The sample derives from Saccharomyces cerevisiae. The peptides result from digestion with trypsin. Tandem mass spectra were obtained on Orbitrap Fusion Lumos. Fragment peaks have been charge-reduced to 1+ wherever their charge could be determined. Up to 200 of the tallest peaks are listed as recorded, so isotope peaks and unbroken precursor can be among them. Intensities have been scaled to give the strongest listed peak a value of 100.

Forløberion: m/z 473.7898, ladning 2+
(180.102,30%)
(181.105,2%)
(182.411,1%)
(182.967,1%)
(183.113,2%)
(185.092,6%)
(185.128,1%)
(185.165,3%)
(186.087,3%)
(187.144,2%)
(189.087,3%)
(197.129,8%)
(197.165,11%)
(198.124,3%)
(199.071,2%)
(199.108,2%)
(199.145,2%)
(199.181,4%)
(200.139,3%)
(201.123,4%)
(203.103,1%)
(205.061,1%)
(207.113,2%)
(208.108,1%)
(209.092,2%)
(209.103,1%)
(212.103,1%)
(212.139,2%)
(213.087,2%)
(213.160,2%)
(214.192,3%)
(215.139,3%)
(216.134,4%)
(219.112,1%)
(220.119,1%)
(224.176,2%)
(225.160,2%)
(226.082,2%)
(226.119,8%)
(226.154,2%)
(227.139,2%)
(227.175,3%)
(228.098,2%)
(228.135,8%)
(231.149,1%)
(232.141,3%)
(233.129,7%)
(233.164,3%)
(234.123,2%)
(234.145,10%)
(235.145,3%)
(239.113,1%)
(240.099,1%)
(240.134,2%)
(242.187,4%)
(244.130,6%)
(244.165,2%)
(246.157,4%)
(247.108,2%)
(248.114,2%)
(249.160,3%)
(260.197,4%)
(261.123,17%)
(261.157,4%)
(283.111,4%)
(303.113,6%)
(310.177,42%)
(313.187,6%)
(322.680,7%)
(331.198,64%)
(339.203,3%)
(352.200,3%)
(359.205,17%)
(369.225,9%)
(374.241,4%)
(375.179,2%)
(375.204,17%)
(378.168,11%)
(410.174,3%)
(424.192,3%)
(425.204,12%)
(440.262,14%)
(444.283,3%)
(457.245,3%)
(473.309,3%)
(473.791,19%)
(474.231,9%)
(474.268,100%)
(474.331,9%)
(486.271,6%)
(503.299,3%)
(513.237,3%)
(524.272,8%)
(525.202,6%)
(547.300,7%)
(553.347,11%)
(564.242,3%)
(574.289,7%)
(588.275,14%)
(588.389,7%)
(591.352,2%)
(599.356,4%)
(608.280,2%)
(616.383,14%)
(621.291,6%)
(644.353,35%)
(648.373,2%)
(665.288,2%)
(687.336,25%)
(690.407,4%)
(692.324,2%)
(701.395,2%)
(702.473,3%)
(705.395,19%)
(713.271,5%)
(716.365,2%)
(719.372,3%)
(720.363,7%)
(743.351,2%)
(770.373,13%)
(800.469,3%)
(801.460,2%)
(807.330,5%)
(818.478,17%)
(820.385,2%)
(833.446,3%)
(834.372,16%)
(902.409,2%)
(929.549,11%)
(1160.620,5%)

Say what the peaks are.
234.145 = y2 +SK, 331.198 = y3 +P, 444.283 = y4 +I, 591.352 = y5 +F, 705.395 = y6 +N, 818.478 = y7 +I, 242.187 = b2 +KI, 503.299 = b4 +NF, 616.383 = b5 +I, 800.469 = b7 +PS, 216.134 = y2-H2O, 313.187 = y3-H2O, 801.460 = y7-NH3, 224.176 = b2-H2O, 225.160 = b2-NH3, 339.203 = b3-NH3, 486.271 = b4-NH3, 599.356 = b5-NH3, 214.192 = a2, 588.389 = a5, 473.791 = precursor^2, 375.204 = int INF, 235.145 = y2 iso1

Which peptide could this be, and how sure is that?
KINFIPSK [99%]

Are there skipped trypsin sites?
1 skipped, after K1.

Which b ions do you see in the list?
b2, b4, b5 and b7.